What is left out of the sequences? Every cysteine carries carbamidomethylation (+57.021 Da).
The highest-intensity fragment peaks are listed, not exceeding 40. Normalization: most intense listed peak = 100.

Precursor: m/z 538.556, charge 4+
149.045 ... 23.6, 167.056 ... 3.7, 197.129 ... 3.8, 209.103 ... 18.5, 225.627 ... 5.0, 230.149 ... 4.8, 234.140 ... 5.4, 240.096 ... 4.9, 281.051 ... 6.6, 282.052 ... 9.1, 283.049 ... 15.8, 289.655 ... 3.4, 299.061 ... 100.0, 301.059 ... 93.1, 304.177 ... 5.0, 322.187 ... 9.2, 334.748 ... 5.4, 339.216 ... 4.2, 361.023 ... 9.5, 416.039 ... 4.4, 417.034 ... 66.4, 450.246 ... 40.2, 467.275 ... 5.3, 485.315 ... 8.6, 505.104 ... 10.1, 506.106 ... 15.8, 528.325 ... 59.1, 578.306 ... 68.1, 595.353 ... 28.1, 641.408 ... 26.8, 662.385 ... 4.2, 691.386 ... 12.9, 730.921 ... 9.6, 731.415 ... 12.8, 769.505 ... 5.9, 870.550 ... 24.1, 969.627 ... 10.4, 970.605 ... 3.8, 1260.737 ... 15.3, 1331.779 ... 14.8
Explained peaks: y5 = 528.325, y6 +L = 641.408, y7 +K = 769.505, y8 +T = 870.550, y9 +V = 969.627, y9^2+ = 485.315, y11^2+ +GY = 595.353, y12 +A = 1260.737, y13 +A = 1331.779, y14^2+ +E = 730.921, b2 +HA = 209.103, b3 +I = 322.187, b4 +Q = 450.246, b4^2+ = 225.627, b5 +Q = 578.306, b5^2+ = 289.655, b6 +L = 691.386, b3-H2O = 304.177, internal TK = 230.149
Rank 1: HAIQQLEAAGYVTKLPAKGR
How sure: 99%
Modified residues: none | Theoretical neutral mass: 2150.1960 Da | Organism: Nitrososphaera viennensis | Stretches of unproven order: H1-A2, G10-Y11, P16-R20

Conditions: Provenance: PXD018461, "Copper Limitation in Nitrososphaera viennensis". Material from Nitrososphaera viennensis EN76 was analysed. Experimental condition: strain: EN76; material: cells; treatment: copper limitation (TETA chelator); time: 13 days; extract: TRIzol protein extract. Protein cleavage by trypsin. The spectra were recorded on Q Exactive Plus. Multiply charged fragments may be listed at their singly charged m/z, since the data were charge-deconvoluted.